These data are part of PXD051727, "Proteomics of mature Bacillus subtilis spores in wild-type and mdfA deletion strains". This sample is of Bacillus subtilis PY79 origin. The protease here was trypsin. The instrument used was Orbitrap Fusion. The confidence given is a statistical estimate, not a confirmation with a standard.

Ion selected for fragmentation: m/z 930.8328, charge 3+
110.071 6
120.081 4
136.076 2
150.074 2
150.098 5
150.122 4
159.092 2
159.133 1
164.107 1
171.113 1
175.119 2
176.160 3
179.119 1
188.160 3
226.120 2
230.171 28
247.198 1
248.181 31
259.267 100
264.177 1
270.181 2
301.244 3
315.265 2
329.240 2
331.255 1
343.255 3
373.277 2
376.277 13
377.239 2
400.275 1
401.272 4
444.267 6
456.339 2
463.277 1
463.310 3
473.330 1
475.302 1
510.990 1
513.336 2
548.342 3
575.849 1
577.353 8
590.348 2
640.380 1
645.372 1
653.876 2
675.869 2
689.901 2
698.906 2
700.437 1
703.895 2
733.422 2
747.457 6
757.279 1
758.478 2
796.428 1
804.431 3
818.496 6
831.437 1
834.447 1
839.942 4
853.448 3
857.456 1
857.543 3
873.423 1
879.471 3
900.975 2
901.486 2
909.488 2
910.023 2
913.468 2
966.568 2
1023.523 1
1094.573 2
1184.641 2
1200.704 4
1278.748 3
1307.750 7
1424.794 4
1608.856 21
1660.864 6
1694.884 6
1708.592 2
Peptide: [+229.1629]-VDFK[+229.1629]ETQWDSMFAGLNSK[+229.1629] - 99%
Monoisotopic mass: 2789.4667 Da; Backbone bonds with an ion: 11 of 17; Protein: L-cystine-binding protein TcyA (tcyA, P42199); Residues: 87-104; Species: Bacillus subtilis
Identified fragments:
| m/z | ion |
|---|---|
| 120.081 | immonium F |
| 159.092 | immonium W |
| 230.171 | whole tag |
| 301.244 | a1 |
| 329.240 | b1 |
| 376.277 | y1 |
| 444.267 | b2 |
| 463.310 | y2 |
| 577.353 | y3 |
| 653.876 | b7^2+ |
| 747.457 | y5 |
| 804.431 | b9^2+ |
| 818.496 | y6 |
| 913.468 | b11^2+ |
| 1694.884 | b10 |